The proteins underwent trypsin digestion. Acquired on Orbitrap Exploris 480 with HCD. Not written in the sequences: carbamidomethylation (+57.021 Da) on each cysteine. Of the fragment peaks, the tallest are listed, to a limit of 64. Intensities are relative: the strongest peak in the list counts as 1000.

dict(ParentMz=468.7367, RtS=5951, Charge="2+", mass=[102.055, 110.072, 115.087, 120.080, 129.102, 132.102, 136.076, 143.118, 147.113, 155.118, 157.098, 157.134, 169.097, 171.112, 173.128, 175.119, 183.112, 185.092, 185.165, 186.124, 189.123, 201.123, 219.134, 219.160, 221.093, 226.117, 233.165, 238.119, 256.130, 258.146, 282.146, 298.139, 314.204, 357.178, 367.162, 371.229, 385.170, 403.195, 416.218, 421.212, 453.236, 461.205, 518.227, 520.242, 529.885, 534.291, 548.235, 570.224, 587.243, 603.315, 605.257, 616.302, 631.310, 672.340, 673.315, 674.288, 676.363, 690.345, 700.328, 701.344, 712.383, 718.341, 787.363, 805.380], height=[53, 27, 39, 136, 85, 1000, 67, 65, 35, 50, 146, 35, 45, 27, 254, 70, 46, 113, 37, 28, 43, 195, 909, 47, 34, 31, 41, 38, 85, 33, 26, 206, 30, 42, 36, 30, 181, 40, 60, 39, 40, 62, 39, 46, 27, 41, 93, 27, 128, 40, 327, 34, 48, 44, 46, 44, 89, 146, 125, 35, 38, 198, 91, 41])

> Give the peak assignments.
  132.102 y1 +L
  219.134 y2 +S
  185.092 b2 +SP
  256.130 b3 +A
  385.170 b4 +E
  548.235 b5 +Y
  605.257 b6 +G
  718.341 b7 +L
  805.380 b8 +S
  201.123 y2-H2O
  314.204 y3-H2O
  371.229 y4-H2O
  534.291 y5-H2O
  238.119 b3-H2O
  367.162 b4-H2O
  587.243 b6-H2O
  700.328 b7-H2O
  787.363 b8-H2O
  157.098 a2
  357.178 a4
  520.242 a5
  690.345 a7
  143.118 int. GL-CO
  169.097 int. PA
  171.112 int. GL
  221.093 int. YG
  258.146 int. GLS
  298.139 int. PAE
  461.205 int. PAEY
  518.227 int. PAEYG
  631.310 int. PAEYGL
  102.055 immonium E
  136.076 immonium Y

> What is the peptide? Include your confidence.
SPAEYGLSL (near certain)

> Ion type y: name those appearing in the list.
y1 and y2.

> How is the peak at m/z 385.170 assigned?
Peak m/z 385.170 -> b4: the first 4 residues (SPAE), charge 1+.

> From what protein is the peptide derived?
Homoserine kinase (thrB, Q1MKH7, Rhizobium johnstonii), residues 313 to 321 (other genes whose proteins hold it: 1).